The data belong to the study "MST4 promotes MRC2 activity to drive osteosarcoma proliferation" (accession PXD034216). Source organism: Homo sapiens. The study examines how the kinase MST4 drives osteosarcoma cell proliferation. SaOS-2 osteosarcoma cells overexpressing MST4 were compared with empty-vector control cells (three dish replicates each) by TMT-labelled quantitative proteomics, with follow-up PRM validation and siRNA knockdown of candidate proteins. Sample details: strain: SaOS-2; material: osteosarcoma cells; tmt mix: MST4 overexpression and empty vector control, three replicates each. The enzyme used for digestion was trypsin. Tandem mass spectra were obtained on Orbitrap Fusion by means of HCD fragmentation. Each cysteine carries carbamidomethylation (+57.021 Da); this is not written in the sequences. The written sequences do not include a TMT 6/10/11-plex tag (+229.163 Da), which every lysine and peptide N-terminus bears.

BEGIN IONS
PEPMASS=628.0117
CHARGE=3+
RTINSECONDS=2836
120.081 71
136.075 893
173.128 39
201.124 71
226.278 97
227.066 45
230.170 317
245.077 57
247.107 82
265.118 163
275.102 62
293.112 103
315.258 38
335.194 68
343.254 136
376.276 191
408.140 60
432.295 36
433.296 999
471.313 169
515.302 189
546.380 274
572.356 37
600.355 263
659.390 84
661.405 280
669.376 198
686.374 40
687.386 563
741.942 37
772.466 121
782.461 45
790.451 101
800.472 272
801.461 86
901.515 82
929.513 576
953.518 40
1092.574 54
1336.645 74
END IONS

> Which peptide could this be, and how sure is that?
LQESIEYEDLGK
Probability correct: 99%

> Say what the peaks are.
[(376.276, "y1"), (433.296, "y2"), (546.380, "y3"), (661.405, "y4"), (790.451, "y5"), (953.518, "y6"), (343.254, "b1"), (471.313, "b2"), (600.355, "b3"), (687.386, "b4"), (800.472, "b5"), (929.513, "b6"), (1092.574, "b7"), (1336.645, "b9"), (669.376, "b4-H2O"), (782.461, "b5-H2O"), (315.258, "a1"), (572.356, "a3"), (659.390, "a4"), (901.515, "a6"), (173.128, "int SI-CO"), (201.124, "int SI"), (227.066, "int ED-H2O"), (245.077, "int ED"), (265.118, "int EY-CO"), (275.102, "int EY-H2O"), (293.112, "int EY"), (408.140, "int YED"), (136.075, "immonium Y"), (230.170, "whole tag")]

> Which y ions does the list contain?
y1, y2, y3, y4, y5 and y6.